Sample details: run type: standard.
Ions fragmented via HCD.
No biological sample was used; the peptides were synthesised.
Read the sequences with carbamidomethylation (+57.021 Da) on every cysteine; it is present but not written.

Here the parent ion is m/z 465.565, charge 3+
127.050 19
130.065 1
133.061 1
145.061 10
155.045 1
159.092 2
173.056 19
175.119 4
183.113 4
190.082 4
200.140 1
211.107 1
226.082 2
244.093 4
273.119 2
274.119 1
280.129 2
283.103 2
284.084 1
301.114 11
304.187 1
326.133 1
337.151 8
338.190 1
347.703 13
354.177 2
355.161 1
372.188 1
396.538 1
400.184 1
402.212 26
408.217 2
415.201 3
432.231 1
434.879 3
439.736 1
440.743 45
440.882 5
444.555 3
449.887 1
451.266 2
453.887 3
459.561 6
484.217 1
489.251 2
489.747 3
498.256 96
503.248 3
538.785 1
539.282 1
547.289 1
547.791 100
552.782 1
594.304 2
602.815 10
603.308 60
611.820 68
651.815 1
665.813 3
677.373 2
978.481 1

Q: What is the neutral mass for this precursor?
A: The calculation (m/z − 1.00728) × 3 returns 1393.673 Da.

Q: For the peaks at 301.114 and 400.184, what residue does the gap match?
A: Observed 99.070, residue mass 99.068, matched to valine (V).

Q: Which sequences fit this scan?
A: GDQVDWSRLYR, probability 99%

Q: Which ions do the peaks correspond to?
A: 547.791 [y8²⁺], 498.256 [y7²⁺], 611.820 [y9²⁺], 603.308 [y9-NH3²⁺], 440.743 [y6²⁺], 173.056 [b2], 347.703 [y5²⁺], 301.114 [b3], 602.815 [y9-H2O²⁺], 145.061 [a2], 459.561 [p-H2O³⁺], 175.119 [y1], 244.093 [int DQ], 489.747 [y7-NH3²⁺], 677.373 [y5-NH3], 489.251 [y7-H2O²⁺], 451.266 [y3], 283.103 [b3-H2O], 408.217 [y9³⁺], 159.092 [immonium W], 273.119 [a3], 400.184 [b4], 432.231 [y6-NH3²⁺], 304.187 [y4²⁺], 372.188 [a4], 274.119 [int WS], 284.084 [b3-NH3], 539.282 [y8-NH3²⁺], 978.481 [y7-NH3], 155.045 [b2-H2O], 538.785 [y8-H2O²⁺]